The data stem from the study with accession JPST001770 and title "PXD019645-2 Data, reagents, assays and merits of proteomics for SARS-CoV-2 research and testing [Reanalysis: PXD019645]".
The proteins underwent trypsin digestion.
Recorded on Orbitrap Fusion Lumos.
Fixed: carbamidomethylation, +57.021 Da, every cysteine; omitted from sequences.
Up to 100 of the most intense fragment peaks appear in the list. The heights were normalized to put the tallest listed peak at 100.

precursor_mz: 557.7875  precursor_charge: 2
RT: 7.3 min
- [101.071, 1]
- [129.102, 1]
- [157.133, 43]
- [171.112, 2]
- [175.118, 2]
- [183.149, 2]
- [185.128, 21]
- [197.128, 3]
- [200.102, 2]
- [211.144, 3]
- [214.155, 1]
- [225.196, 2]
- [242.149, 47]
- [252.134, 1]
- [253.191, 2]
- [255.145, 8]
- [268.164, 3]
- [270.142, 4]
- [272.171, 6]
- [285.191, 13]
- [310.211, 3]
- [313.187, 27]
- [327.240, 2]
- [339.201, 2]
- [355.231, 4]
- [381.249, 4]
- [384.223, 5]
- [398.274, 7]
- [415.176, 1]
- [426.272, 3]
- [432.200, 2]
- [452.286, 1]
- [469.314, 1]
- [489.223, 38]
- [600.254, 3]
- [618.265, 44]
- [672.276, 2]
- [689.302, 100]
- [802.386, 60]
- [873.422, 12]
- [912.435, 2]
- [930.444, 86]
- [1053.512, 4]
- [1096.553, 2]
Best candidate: ALGALAEGCPR 0.99
Mods: only the fixed ones; Elemental formula: C46H79N15O15S; Theoretical neutral mass: 1113.5601 Da; Error: +0.3 ppm; Matched intensity: 91%; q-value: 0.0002; Precursor neutral mass: 1113.560 Da
Peak assignments:
157.133 a2+
171.112 LG internal
175.118 y1+
185.128 b2+
214.155 a3+
242.149 b3+
255.145 y2-NH3+
272.171 y2+
285.191 a4+
313.187 b4+
355.231 LGAL internal
398.274 a5+
415.176 y3-NH3+
426.272 b5+
432.200 y3+
489.223 y4+
600.254 y5-H2O+
618.265 y5+
672.276 y6-NH3+
689.302 y6+
802.386 y7+
873.422 y8+
912.435 y9-H2O+
930.444 y9+